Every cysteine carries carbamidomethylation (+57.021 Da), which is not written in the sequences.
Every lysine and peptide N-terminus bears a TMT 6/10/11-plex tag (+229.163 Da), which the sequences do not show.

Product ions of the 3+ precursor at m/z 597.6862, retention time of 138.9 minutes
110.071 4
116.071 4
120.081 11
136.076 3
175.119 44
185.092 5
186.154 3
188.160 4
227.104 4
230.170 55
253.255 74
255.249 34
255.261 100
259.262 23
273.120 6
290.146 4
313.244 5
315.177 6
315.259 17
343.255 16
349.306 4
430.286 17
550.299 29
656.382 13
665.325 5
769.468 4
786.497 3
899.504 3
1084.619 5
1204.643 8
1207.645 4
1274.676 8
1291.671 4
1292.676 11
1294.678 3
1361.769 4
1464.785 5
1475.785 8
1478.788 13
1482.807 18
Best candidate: LSPELKDFLDR, probability 99%
Modified residues: only the fixed ones; Chemical formula: C76[13C]8H137N17[15N]2O23; Monoisotopic mass: 1790.0344 Da; Precursor error: +1.3 ppm; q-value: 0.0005; Source protein: non-specific serine/threonine protein kinase (MGAL_10B094102, A0A8B6HFZ0); Position in protein: 433-443; Protein's organism: Mytilus galloprovincialis; Precursor neutral mass: 1790.037 Da
Peak labels: y1 at 175.119 | y2 at 290.146 | y4 at 550.299 | y5 at 665.325 | y9 at 1361.769 | b1 at 343.255 | b2 at 430.286 | b4 at 656.382 | b5 at 769.468 | y2-NH3 at 273.120 | a1 at 315.259 | F immonium at 120.081 | whole tag at 230.170

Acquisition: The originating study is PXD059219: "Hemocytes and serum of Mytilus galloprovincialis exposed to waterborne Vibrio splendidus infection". Sample source (organism): Mytilus galloprovincialis. Experimental condition: run type: fraction series; material: hemocytes; tmt mix: 5 control and 5 Vibrio splendidus infected pools; fraction: high pH fraction 6. Protein cleavage by trypsin. The measurements were made on LTQ Orbitrap Elite.